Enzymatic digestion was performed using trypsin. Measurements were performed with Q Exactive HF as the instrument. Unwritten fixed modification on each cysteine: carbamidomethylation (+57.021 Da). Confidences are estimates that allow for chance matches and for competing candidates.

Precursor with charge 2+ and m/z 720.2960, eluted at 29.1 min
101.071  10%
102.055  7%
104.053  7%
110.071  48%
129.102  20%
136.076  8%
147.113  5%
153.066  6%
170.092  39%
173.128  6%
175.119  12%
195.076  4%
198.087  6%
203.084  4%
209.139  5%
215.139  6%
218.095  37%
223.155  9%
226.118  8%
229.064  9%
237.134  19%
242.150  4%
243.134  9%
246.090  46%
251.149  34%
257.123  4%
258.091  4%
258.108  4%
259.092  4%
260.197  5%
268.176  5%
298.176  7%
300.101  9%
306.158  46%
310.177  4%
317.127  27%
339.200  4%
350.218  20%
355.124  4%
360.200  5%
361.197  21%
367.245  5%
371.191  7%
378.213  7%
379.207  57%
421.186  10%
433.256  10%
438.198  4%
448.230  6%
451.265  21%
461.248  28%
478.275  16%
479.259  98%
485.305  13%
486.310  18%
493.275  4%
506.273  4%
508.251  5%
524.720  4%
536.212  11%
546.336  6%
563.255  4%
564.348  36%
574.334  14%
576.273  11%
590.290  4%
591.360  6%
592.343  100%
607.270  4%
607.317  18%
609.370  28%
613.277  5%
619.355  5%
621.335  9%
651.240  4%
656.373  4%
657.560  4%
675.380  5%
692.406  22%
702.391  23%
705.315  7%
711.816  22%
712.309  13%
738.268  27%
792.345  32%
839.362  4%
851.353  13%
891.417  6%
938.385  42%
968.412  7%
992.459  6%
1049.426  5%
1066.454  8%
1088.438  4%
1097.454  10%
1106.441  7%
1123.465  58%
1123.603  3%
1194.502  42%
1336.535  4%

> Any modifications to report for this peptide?
None.

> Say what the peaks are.
101.071 (imm. Q); 104.053 (imm. M); 175.119 (y1); 218.095 (a2); 229.064 (b2-NH3); 246.090 (b2); 257.123 (int AGQ); 300.101 (b3-NH3); 306.158 (y2); 317.127 (b3); 421.186 (y3); 524.720 (y9-H2O(2+)); 536.212 (y4); 651.240 (y5); 738.268 (y6); 851.353 (y7); 938.385 (y8); 1049.426 (y9-NH3); 1066.454 (y9); 1106.441 (y10-NH3); 1123.465 (y10); 1194.502 (y11)

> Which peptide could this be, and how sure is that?
1. NMAGQSLSDDDMR: firm
Likely also present: EENALHSEEQTVSESENAR/3 at m/z 720.32, with 259.092 (b2); 360.200 (y3); 576.273 (y5); 705.315 (y6); 792.345 (y7); 891.417 (y8); 992.459 (y9)